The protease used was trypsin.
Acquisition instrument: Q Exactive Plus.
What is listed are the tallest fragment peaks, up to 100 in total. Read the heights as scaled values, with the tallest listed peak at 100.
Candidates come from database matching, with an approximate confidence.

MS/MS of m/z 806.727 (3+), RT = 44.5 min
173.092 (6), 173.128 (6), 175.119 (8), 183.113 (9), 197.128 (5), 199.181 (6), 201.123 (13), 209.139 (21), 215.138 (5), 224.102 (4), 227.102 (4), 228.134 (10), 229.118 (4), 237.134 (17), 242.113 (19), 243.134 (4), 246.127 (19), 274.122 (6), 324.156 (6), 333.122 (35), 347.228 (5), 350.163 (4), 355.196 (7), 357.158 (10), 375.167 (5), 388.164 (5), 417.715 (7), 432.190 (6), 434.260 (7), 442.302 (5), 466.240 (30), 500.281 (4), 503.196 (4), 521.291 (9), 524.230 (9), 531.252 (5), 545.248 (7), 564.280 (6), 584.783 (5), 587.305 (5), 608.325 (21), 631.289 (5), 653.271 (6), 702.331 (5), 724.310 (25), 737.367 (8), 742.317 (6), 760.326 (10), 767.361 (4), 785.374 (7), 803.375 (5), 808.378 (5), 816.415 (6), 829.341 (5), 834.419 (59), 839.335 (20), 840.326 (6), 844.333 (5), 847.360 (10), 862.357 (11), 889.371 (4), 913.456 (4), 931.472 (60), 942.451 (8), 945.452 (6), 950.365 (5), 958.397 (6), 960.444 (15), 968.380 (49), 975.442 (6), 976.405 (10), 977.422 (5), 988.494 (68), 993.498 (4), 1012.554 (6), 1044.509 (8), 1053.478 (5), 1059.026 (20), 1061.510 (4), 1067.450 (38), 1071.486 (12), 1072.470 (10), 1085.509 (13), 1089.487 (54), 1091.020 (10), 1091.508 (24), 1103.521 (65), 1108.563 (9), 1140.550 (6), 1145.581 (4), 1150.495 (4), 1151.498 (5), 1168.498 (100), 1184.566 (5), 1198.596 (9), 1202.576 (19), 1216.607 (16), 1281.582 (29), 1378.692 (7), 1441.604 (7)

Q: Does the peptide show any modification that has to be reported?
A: Yes, it carries carbamidomethylation on C3.

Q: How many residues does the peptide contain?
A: Peptide length = 22 residues.

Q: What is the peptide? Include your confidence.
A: LNC(+57.02)DKESLEIIDGPPESSSSLK (0.99)

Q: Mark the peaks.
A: 173.128 = int SL-CO, 183.113 = int SL-H2O, 201.123 = int SL, 215.138 = int LE-CO, 227.102 = int PE, 228.134 = b2, 229.118 = int ID, 243.134 = int LE, 324.156 = int PPE, 347.228 = y3, 388.164 = b3, 417.715 = y8++, 434.260 = y4, 466.240 = y9++, 503.196 = b4, 521.291 = y5, 545.248 = b9++, 608.325 = y6, 631.289 = b5, 737.367 = y7, 742.317 = b6-H2O, 760.326 = b6, 816.415 = y8-H2O, 834.419 = y8, 847.360 = b7, 913.456 = y9-H2O, 931.472 = y9, 960.444 = b8, 988.494 = y10, 1071.486 = b9-H2O, 1072.470 = b9-NH3, 1085.509 = y11-H2O, 1089.487 = b9, 1103.521 = y11, 1184.566 = b10-H2O, 1198.596 = y12-H2O, 1202.576 = b10, 1216.607 = y12

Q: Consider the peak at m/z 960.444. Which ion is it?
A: The signal at m/z 960.444 is annotated b8: the first 8 residues (LNCDKESL), charge 1+.

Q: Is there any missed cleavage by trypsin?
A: 1, located after K5.

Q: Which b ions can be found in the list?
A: b2, b3, b4, b5, b6, b7, b8, b9 and b10.

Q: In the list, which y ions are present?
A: y3, y4, y5, y6, y7, y8, y9, y10, y11 and y12.